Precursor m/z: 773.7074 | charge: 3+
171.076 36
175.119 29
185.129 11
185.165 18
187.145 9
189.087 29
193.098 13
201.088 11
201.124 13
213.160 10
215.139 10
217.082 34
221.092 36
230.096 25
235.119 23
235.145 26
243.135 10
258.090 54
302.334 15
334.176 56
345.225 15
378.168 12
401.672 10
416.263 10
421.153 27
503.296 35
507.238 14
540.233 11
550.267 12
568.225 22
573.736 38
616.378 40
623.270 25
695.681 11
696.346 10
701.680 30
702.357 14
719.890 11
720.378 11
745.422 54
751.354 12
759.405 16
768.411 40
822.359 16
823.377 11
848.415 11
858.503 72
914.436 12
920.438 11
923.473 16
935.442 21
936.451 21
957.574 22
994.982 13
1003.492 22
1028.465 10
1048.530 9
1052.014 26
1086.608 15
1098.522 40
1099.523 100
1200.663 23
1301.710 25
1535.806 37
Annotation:
- 175.119: y1
- 416.263: y3
- 503.296: y4
- 616.378: y5
- 745.422: y6
- 858.503: y7
- 957.574: y8
- 1086.608: y9
- 1200.663: y10
- 1301.710: y11
- 719.890: y12++
- 1535.806: y13
- 768.411: y13++
- 923.473: y15++
- 1003.492: y16++
- 1052.014: y17++
- 701.680: y17+++
- 217.082: b2
- 759.405: y13-H2O++
- 994.982: y16-NH3++
- 189.087: a2
- 421.153: internal-PC[Carbamidomethyl]Y
- 568.225: internal-PC[Carbamidomethyl]YF
Peptide matches:
1. TDPC[Carbamidomethyl]YFPHTNEVLELSQLR [0.99]
Molecular formula: C102H155N27O33S
Calculated mass: 2318.1001 Da
Error: +0.1 ppm
Precursor neutral mass: 2318.100 Da
Residues whose order the peaks leave open: T1-D2, Y5-F6, Q17-L18

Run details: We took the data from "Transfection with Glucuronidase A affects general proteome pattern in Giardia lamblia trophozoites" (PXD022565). The sample analysed here came from Giardia duodenalis assemblage B. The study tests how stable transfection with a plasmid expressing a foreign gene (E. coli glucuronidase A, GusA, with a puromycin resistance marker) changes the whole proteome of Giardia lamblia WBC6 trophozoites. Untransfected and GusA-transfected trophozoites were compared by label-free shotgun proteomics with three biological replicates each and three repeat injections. Experimental condition: strain: WBC6; material: trophozoites; genotype: wild type (untransfected); medium: modified TYI-S-33. Digestion of the proteins employed trypsin. MS/MS on Q Exactive HF, fragmentation by HCD.